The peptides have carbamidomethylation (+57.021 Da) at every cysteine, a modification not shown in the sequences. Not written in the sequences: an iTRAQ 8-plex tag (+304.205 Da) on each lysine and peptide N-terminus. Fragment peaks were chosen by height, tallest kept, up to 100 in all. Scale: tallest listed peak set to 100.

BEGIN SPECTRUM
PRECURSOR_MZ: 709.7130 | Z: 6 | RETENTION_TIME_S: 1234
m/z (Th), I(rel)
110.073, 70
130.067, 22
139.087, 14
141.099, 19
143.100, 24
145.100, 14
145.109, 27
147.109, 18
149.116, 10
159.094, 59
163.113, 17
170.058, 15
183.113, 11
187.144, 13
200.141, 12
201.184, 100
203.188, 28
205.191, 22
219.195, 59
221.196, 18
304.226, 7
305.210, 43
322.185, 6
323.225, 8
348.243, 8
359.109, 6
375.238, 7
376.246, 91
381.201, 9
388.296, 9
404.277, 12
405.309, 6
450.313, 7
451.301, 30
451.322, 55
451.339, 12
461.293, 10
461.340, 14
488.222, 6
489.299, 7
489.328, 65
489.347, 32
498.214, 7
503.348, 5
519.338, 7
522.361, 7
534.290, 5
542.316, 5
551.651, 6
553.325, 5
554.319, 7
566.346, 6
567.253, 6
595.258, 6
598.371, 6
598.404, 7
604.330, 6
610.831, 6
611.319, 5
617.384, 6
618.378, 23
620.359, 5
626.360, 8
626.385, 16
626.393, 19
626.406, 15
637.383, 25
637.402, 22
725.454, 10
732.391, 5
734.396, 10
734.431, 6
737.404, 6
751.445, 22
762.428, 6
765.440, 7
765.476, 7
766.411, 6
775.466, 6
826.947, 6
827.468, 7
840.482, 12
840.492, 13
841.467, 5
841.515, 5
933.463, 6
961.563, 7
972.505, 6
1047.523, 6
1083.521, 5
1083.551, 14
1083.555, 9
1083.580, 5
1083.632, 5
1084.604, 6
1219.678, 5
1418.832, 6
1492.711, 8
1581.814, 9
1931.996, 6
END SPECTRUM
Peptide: ALHVDQDHKPSKWETCSETININWK
Probability correct: 99%
Elemental formula: C161[13C]28H298N50[15N]4O54S
Calculated mass: 4252.2774 Da
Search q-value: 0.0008
Taxon: Arachis hypogaea
Observed mass: 4252.234 Da
Peaks accounted for: 110.073 is imm(H); 159.094 is imm(W); 376.246 is b1; 451.322 is y1; 461.340 is a2; 489.328 is b2; 551.651 is b9^3; 598.404 is a3; 610.831 is b8^2; 620.359 is y2-NH3; 626.393 is b3; 637.402 is y2; 725.454 is b4; 751.445 is y3; 840.492 is b5; 1083.580 is b7; 1219.678 is b13-NH3^2; 1581.814 is b19^2

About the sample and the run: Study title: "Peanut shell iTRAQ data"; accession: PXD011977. The sample was obtained from Arachis hypogaea. Sample details: run type: fraction series; material: shell; extract: high-pH reversed-phase peptide fraction; itraq channels: mixed treatment conditions. The digesting enzyme was trypsin. Note that the instrument was TripleTOF 5600.